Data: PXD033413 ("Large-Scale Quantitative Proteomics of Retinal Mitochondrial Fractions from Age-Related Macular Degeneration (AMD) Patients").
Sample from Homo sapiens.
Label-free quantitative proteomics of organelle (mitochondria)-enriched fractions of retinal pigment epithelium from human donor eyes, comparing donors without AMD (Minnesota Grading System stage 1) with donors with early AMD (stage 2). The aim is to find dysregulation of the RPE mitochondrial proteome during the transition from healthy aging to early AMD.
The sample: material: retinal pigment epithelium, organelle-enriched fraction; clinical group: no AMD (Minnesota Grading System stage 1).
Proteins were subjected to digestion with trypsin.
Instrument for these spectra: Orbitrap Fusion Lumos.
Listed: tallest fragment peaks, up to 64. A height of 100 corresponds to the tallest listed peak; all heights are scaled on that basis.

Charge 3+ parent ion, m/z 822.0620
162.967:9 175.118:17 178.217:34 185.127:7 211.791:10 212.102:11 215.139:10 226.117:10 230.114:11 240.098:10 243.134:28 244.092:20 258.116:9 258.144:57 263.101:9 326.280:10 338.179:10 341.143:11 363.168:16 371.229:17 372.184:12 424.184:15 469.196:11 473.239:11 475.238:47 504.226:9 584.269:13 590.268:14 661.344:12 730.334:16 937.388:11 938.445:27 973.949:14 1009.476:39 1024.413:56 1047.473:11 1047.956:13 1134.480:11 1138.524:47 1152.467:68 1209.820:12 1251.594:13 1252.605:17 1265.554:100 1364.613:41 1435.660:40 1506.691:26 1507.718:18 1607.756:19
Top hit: SGILEQTGATAAVLQSDTMDHYR
P(correct): 0.99
Could also be: n/a
Formula: C103H166N30O38S; Calculated mass: 2463.1700 Da; Explained intensity: 60%; Organism: Homo sapiens; Precursor neutral mass: 2463.164 Da
Annotated peaks: 175.12 (y1), 212.10 (int. QT-H2O), 215.14 (int. LE-CO), 230.11 (int. QT), 243.13 (int. LE), 258.14 (b3), 338.18 (y2), 371.23 (b4), 469.20 (y7(2+)), 475.24 (y3), 590.27 (y4), 937.39 (y7), 973.95 (y18-H2O(2+)), 1024.41 (y8), 1047.47 (y19(2+)), 1134.48 (y9-H2O), 1152.47 (y9), 1265.55 (y10), 1364.61 (y11), 1435.66 (y12), 1506.69 (y13), 1607.76 (y14)